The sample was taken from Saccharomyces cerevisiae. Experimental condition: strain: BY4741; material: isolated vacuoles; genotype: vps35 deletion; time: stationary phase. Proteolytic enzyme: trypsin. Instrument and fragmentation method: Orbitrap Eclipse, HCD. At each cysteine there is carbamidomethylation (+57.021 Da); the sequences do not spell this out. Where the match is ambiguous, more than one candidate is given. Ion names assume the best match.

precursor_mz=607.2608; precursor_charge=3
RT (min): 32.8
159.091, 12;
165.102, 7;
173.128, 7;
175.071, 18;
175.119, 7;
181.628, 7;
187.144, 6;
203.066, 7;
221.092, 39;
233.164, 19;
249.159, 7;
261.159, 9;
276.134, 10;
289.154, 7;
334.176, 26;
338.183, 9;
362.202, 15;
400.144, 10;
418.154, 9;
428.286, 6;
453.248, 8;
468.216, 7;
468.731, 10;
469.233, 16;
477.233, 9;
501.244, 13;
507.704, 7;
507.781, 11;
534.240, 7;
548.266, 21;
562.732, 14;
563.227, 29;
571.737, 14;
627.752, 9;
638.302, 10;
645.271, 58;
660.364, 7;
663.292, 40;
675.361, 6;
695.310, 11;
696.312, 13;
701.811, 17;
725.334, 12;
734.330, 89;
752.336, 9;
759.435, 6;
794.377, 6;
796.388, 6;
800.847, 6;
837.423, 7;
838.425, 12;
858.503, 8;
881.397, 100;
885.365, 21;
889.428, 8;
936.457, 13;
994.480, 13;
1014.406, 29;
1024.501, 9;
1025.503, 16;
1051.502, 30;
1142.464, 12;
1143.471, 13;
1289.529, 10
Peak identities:
mz,ion
175.119,y1
338.183,y2
501.244,y3
638.302,y4
725.334,y5
885.365,y6
1014.406,y7
507.704,y7^2
1142.464,y8
571.737,y8^2
1289.529,y9
645.271,y9^2
701.811,y10^2
752.336,y11^2
203.066,b2
418.154,b4
562.732,y8-H2O^2
563.227,y8-NH3^2
800.847,y12-NH3^2
400.144,b4-H2O
175.071,a2
1143.471,y8 M+1
Matches:
  DSNTLFQECSHYYR [0.99]
PTMs: only the fixed ones; Molecular formula: C78H110N22O27S; Calculated mass: 1818.7631 Da; Mass error: -1.4 ppm; Backbone bonds with an ion: 12 of 13; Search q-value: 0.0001; Protein match: 3-hydroxy-3-methylglutaryl-coenzyme A reductase 1 (HMG1, P12683); Species: Saccharomyces cerevisiae; Measured neutral mass: 1818.761 Da